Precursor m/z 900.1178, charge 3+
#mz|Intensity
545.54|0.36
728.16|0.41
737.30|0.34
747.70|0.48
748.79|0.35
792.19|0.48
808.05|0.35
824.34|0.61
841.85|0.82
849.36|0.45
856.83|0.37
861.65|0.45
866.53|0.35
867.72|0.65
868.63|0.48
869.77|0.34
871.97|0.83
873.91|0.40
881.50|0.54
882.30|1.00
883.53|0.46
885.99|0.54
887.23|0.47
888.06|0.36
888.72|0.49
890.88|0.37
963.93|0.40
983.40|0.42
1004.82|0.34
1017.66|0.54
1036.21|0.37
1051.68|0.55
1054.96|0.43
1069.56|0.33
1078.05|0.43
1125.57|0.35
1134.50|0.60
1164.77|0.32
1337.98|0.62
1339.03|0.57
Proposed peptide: TATM(ox)KPVAGNPEQLQVEDEVLEQR
How sure: 0.90
Mods: oxidation on M4
Backbone bonds with an ion: 9 of 23
Measured neutral mass: 2697.332 Da
Order not fixed by the main ion series: T1-N10, E12-L14, E19-V20, E22-R24
Labelled peaks: 841.85: b16 2+, 1134.50: b21 2+, 1017.66: y8, 888.72: y7, 792.19: b15 2+, 728.16: b14 2+, 963.93: b18 2+, 856.83: y14 2+, 545.54: y4, 808.05: y13 2+

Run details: Sampled organism(s): Selaginella moellendorffii. Sample conditions: run type: fraction series; material: green tissue; extract: native protein extract, size exclusion chromatography; fraction: SEC fraction 06. Peptides were produced with trypsin as the protease. Instrument: Orbitrap Fusion Lumos. MS2 resolution: low (0.5 m/z tolerance).